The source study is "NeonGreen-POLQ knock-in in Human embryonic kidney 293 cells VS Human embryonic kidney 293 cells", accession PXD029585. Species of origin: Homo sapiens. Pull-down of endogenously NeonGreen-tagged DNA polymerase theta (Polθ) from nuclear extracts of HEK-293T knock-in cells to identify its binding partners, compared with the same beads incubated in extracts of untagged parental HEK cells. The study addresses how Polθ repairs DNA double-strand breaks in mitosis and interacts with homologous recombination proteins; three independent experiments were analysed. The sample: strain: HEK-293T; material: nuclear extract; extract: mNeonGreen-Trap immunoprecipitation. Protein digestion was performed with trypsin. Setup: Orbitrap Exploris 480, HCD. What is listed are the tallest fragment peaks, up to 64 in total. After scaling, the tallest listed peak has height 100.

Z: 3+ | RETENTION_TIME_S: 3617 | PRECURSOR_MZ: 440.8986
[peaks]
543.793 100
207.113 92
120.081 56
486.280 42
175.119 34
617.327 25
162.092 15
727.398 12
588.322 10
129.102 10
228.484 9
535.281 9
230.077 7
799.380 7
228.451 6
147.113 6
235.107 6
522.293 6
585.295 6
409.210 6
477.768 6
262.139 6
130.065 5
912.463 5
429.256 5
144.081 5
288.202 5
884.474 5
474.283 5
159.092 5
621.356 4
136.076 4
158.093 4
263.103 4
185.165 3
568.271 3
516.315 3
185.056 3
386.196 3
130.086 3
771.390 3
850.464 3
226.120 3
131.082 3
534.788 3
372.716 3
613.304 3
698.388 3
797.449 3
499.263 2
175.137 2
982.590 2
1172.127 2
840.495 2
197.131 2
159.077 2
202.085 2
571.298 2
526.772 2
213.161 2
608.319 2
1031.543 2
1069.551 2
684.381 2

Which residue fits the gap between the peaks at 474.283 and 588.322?
Gap: 114.039 | Match: asparagine (N) | Residue mass: 114.043

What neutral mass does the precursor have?
The neutral mass is 1319.674 Da, from (m/z − 1.00728) × 3.

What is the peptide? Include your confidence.
SFDNIRNWIR
How sure: 0.99

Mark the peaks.
- 543.79: y8^2
- 207.11: a2
- 120.08: immonium F
- 486.28: y7^2
- 175.12: y1
- 617.33: y9^2
- 727.40: y5-17
- 588.32: y4
- 535.28: y8-17^2
- 230.08: internal DN
- 235.11: b2
- 477.77: y7-17^2
- 429.26: y6^2
- 288.20: y2
- 474.28: y3
- 159.09: immonium W
- 158.09: y1-17
- 263.10: internal FD
- 534.79: y8-18^2
- 372.72: y5^2
- 499.26: internal DNIR
- 571.30: y4-17
- 608.32: y9-18^2
- 1069.55: y8-17
Probably mixed in: DKLNNLVLFDK (3+), giving y1 147.11, y2 262.14, y3 409.21, y4 522.29, b5 585.30, y5 621.36, b7 797.45